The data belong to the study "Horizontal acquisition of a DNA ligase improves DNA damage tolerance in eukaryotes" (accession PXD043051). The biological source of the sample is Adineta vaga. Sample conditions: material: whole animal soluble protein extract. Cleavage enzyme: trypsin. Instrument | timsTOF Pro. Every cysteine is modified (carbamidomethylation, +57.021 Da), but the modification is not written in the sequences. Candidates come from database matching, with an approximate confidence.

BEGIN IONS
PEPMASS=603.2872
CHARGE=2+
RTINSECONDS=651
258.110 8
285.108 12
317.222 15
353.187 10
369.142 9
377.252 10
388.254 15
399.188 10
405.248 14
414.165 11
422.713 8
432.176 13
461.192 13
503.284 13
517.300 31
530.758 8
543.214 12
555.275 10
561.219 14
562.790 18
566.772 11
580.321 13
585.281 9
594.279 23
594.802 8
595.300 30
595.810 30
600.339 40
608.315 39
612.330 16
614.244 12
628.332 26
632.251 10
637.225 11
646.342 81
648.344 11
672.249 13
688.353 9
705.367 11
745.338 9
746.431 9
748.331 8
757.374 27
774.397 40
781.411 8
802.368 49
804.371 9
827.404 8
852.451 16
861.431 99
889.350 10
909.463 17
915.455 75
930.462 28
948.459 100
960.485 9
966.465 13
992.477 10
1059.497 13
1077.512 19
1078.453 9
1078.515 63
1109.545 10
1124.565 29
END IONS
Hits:
  GAESSQEEALGK: 0.99
Precursor error: +2.2 ppm | Explained intensity: 44% | Cleavages seen: 8 of 11 | Residues whose order the peaks leave open: G1-A2, L10-K12
Ion assignments:
* 317.222 = y3
* 388.254 = y4
* 517.300 = y5
* 646.342 = y6
* 774.397 = y7
* 861.431 = y8
* 948.459 = y9
* 1077.512 = y10
* 258.110 = b3
* 432.176 = b5
* 889.350 = b9
* 628.332 = y6-18
* 757.374 = y7-17
* 422.713 = y8-17^2
* 930.462 = y9-18
* 1059.497 = y10-18
* 414.165 = b5-18
* 543.214 = b6-17
* 672.249 = b7-17
* 594.279 = precursor-18^2